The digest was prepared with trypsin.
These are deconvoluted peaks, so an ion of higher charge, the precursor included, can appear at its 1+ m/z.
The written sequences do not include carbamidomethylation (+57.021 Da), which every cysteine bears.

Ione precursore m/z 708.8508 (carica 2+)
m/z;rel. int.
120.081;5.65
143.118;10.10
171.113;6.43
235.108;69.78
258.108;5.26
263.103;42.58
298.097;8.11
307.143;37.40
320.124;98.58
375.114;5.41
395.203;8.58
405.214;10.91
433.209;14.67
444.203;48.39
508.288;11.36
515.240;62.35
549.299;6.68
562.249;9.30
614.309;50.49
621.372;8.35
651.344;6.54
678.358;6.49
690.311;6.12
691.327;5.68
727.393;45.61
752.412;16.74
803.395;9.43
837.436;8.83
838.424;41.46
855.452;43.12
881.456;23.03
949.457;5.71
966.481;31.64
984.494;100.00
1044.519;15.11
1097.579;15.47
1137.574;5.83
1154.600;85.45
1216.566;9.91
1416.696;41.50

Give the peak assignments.
mz,ion
307.143,y2+ +CK
444.203,y3+ +H
515.240,y4+ +A
614.309,y5+ +V
727.393,y6+ +L
855.452,y7+ +Q
984.494,y8+ +E
1097.579,y9+ +L
549.299,y9++
1154.600,y10+ +G
651.344,y11++ +F
263.103,b2+ +DF
320.124,b3+ +G
433.209,b4+ +L
562.249,b5+ +E
690.311,b6+ +Q
803.395,b7+ +L
838.424,y7-NH3+
966.481,y8-H2O+
1137.574,y10-NH3+
235.108,a2+
405.214,a4+
1416.696,prec+
143.118,internal-GL-CO
171.113,internal-GL
258.108,internal-EQ
298.097,internal-HC
120.081,imm F

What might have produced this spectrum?
DFGLEQLVAHCK
Probability correct: 0.99